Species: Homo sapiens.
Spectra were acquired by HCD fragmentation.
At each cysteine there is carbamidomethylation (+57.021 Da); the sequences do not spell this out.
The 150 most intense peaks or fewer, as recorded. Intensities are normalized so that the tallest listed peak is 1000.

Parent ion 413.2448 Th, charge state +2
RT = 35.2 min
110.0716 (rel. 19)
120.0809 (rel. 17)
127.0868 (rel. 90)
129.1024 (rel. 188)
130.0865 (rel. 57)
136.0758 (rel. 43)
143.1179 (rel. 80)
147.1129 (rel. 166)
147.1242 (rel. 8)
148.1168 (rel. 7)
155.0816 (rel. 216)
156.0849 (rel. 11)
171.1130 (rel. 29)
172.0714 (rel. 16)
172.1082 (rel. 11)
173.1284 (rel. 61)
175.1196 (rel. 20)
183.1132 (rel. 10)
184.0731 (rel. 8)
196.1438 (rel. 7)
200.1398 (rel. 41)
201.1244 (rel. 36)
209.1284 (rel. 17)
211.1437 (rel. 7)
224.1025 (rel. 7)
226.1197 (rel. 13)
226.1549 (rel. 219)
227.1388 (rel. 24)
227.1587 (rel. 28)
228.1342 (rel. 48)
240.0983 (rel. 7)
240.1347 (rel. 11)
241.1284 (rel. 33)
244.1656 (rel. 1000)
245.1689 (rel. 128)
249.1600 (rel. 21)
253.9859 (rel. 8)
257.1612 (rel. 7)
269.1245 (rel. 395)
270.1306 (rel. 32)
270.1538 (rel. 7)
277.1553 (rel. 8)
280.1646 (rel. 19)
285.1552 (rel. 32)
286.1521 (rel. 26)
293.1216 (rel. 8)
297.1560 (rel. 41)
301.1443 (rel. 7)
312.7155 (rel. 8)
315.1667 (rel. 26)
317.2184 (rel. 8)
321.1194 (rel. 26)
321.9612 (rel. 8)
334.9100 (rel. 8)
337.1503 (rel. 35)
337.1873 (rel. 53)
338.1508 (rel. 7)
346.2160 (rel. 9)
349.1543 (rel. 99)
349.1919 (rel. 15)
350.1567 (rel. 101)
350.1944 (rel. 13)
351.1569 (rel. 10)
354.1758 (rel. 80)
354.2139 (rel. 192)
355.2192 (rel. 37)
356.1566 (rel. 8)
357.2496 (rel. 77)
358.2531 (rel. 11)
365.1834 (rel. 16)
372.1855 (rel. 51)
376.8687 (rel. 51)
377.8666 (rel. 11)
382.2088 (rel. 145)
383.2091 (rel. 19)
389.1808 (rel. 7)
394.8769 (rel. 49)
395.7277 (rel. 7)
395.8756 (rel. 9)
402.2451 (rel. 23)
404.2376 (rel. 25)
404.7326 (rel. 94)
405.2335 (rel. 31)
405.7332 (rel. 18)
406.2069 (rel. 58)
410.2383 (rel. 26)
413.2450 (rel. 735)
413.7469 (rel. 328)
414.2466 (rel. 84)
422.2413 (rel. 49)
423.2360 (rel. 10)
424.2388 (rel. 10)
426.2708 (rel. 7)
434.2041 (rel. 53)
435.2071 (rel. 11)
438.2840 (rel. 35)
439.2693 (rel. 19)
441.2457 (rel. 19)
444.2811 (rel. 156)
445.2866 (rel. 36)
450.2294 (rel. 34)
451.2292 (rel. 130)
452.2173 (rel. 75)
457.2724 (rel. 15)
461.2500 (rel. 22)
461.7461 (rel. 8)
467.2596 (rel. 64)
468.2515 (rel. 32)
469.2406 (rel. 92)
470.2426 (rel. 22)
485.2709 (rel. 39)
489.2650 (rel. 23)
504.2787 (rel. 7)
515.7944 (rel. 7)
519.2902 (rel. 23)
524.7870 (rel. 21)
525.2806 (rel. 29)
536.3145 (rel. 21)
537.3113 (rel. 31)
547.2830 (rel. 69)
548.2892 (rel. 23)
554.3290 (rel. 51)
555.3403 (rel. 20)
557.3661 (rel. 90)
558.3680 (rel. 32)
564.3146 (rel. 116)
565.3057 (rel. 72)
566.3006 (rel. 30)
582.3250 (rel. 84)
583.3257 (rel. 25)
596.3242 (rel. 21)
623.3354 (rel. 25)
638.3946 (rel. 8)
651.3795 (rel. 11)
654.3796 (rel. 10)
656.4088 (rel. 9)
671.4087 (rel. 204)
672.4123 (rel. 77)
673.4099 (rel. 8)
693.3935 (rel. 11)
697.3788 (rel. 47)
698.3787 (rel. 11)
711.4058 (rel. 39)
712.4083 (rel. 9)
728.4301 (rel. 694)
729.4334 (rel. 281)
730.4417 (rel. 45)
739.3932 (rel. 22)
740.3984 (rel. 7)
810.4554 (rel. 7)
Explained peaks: 147.1129 is y1 +K | 244.1656 is y2 +P | 357.2496 is y3 +L | 444.2811 is y4 +S | 557.3661 is y5 +I | 671.4087 is y6 +N | 728.4301 is y7 +G | 155.0816 is b2 +PG | 269.1245 is b3 +N | 382.2088 is b4 +I | 469.2406 is b5 +S | 582.3250 is b6 +L | 129.1024 is y1-H2O | 130.0865 is y1-NH3 | 226.1549 is y2-H2O | 227.1388 is y2-NH3 | 426.2708 is y4-H2O | 654.3796 is y6-NH3 | 711.4058 is y7-NH3 | 365.1834 is b4-NH3 | 451.2292 is b5-H2O | 452.2173 is b5-NH3 | 564.3146 is b6-H2O | 127.0868 is a2 | 241.1284 is a3 | 354.2139 is a4 | 441.2457 is a5 | 554.3290 is a6 | 404.2376 is precursor-H2O²⁺ | 404.7326 is precursor-NH3²⁺ | 413.2450 is precursor²⁺ | 172.0714 is internal GN | 173.1284 is internal IS-CO | 183.1132 is internal IS-H2O | 200.1398 is internal NI-CO | 201.1244 is internal IS | 211.1437 is internal LP | 228.1342 is internal NI | 285.1552 is internal GNI | 297.1560 is internal NIS-H2O | 315.1667 is internal NIS | 372.1855 is internal GNIS | 148.1168 is y1 isotope | 156.0849 is b2 isotope | 227.1587 is y2-H2O isotope | 245.1689 is y2 isotope | 270.1306 is b3 isotope | 355.2192 is a4 isotope | 358.2531 is y3 isotope | 383.2091 is b4 isotope | 405.2335 is precursor-NH3²⁺ isotope | 405.7332 is precursor-NH3²⁺ 2nd isotope | 413.7469 is precursor²⁺ isotope | 414.2466 is precursor²⁺ 2nd isotope | 445.2866 is y4 isotope | 470.2426 is b5 isotope | 558.3680 is y5 isotope | 583.3257 is b6 isotope | 672.4123 is y6 isotope | 673.4099 is y6 2nd isotope | 712.4083 is y7-NH3 isotope | 729.4334 is y7 isotope | 730.4417 is y7 2nd isotope
Candidate peptides:
1. PGNISLPK	99%
Molecular formula: C37H64N10O11
Monoisotopic mass: 824.4756 Da
Protein: Glutamyl-tRNA(Gln) amidotransferase subunit C, mitochondrial (GATC, O43716)
Location: 119-126
Species: Homo sapiens
Stretches of unproven order: none